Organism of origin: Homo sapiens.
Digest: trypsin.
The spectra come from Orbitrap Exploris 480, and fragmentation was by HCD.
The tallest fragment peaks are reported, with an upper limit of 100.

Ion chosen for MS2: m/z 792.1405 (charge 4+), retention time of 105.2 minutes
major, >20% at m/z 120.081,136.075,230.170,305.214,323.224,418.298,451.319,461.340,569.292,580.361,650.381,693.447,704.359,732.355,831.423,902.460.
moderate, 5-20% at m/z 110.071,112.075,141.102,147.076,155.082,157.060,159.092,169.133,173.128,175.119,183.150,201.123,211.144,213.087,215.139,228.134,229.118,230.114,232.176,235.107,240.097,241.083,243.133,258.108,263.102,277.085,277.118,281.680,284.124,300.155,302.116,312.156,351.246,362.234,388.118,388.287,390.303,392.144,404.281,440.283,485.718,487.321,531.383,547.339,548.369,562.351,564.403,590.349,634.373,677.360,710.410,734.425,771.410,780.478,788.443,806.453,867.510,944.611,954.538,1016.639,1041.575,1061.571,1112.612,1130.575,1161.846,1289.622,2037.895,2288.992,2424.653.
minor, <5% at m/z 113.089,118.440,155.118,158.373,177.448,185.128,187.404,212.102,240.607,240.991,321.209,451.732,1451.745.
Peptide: (tmtpro)-LC(triox)YVALDFEQEM(ox)ATAASSSSLEK(tmtpro)
Certainty: 0.90
Elemental formula: C123[13C]14H219N27[15N]4O49S2; Calculated monoisotopic mass: 3164.5390 Da; Share of listed intensity explained: 59%; Measured neutral mass: 3164.533 Da
Fragment assignments: 580.361 -> y2; 120.081 -> imm F; 451.319 -> y1; 732.355 -> b3; 418.298 -> b1; 831.423 -> b4; 569.292 -> b2; 305.214 -> intact tag; 902.460 -> b5; 136.075 -> imm Y; 704.359 -> a3; 693.447 -> y3; 173.128 -> int. SL-28; 215.139 -> int. LE-28; 229.118 -> int. LD; 562.351 -> y2-18; 235.107 -> int. DF-28; 300.155 -> int. ALD; 867.510 -> y5; 263.102 -> int. DF; 954.538 -> y6; 390.303 -> a1; 258.108 -> int. EQ; 277.118 -> int. FE; 240.097 -> int. EQ-18; 392.144 -> int. DFE; 1041.575 -> y7; 243.133 -> int. LE; 780.478 -> y4; 201.123 -> int. SL; 1112.612 -> y8; 230.114 -> int. AAS; 281.680 -> y2-18^2; 277.085 -> int. EM(ox); 1130.575 -> b7; 185.128 -> int. AL; 212.102 -> int. AAS-18